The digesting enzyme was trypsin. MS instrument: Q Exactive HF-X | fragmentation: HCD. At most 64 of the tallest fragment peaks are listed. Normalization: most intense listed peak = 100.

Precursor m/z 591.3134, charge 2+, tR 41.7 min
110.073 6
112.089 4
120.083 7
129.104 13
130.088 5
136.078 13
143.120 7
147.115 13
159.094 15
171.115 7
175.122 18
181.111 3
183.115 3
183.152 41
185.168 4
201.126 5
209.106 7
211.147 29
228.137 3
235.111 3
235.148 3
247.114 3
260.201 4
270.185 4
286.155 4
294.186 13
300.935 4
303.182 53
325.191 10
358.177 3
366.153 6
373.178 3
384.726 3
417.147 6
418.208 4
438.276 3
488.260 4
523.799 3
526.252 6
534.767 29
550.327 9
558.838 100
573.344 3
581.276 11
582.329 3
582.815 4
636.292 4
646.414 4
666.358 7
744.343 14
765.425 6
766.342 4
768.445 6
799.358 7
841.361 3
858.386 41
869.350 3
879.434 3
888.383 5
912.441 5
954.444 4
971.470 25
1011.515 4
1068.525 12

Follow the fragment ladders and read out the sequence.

The precursor has m/z 591.3134 and charge 2+, which gives a neutral mass of 1180.612 Da.

y series, read from the C-terminus, beginning at water plus a proton (19.018):
y1 175.122: +156.104 = R
y2 303.182: +128.060 = Q
y3 418.208: +115.026 = D
y4 581.276: +163.068 = Y
y5 744.343: +163.067 = Y
y6 858.386: +114.043 = N
y7 971.470: +113.084 = L/I
y8 1068.525: +97.055 = P
From the final y ion to the full peptide (MH+): 113.09 = L/I

b series, N-terminal end first, starting from the mass of a proton (1.007):
b2 211.147: +210.140 = tentatively L/I + P, order unknown
b4 438.276: +227.129 = tentatively A + R, or L/I + N, or Q + V, order unknown
b ion 879.434: +441.158 = residues left unassigned
What is left from the last b ion to MH+ less water: 284.17 = tentatively Q + R, order unknown

LPLNYYDQR, calculated mass 1180.588 Da, is the peptide that was matched. The mass differences alone cannot distinguish L from I.

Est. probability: 90%
Annotated peaks: R-NH3 immonium 112.09, Y immonium 136.08, y1 175.12, a2 183.15, b2 211.15, int(LN) 228.14, y2-NH3 286.16, y2 303.18, int(PLN) 325.19, y3 418.21, b4 438.28, int(PLNY) 488.26, y8-NH3(2+) 526.25, y8(2+) 534.77, y4 581.28, y5 744.34, y6-NH3 841.36, y6 858.39, b7 879.43, y7-NH3 954.44, y7 971.47, y8 1068.53